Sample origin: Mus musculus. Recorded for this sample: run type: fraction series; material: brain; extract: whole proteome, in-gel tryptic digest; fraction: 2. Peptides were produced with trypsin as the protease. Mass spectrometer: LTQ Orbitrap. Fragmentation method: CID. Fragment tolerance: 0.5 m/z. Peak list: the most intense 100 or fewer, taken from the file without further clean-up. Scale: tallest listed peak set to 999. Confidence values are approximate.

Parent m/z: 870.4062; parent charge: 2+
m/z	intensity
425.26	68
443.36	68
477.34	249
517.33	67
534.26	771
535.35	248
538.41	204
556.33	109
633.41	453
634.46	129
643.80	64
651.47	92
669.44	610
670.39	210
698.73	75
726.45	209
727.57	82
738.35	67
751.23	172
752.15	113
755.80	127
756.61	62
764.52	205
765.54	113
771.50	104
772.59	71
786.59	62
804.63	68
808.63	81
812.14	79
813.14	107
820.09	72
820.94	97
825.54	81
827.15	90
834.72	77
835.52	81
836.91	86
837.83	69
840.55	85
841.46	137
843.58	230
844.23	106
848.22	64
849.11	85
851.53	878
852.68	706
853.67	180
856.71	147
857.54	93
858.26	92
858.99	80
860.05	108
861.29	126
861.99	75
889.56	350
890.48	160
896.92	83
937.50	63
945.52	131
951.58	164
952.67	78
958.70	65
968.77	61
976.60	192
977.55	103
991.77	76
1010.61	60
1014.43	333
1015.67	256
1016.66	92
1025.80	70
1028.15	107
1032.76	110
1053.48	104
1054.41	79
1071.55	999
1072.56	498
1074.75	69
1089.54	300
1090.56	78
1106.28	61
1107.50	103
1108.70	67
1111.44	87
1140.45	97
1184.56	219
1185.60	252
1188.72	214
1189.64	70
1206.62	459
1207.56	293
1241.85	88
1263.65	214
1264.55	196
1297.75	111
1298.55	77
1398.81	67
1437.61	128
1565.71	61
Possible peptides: {"DPETLLGYSMVGC[Propionamide]QR": "90%"}
Molecular formula: C73H118N20O25S2; Calculated mass: 1738.8018 Da; Error: -2.3 ppm; Intensity explained: 60%; Cleavages seen: 13 of 14; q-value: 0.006; From protein: Fatty acid synthase (Fasn, P19096); Position in protein: 123-137; Measured neutral mass: 1738.798 Da
Labelled peaks:
b4-H2O	425.26
b4	443.36
y3	477.34
y4-NH3	517.33
y4	534.26
y4 13C	535.35
b5-H2O	538.41
b5	556.33
y5	633.41
y5 13C	634.46
b6-H2O	651.47
b6	669.44
b6 13C	670.39
b7	726.45
b7 13C	727.57
y6	764.52
y6 13C	765.54
y14²⁺	813.14
y7	851.53
b8	889.56
b8 13C	890.48
b9	976.60
b9 13C	977.55
y8	1014.43
y9	1071.55
y9 13C	1072.56
b10-H2O	1089.54
b10	1107.50
y10	1184.56
b11-H2O	1188.72
b11	1206.62
b11 13C	1207.56
b12	1263.65
b12 13C	1264.55
y11	1297.75
y12	1398.81
b13	1437.61
b14	1565.71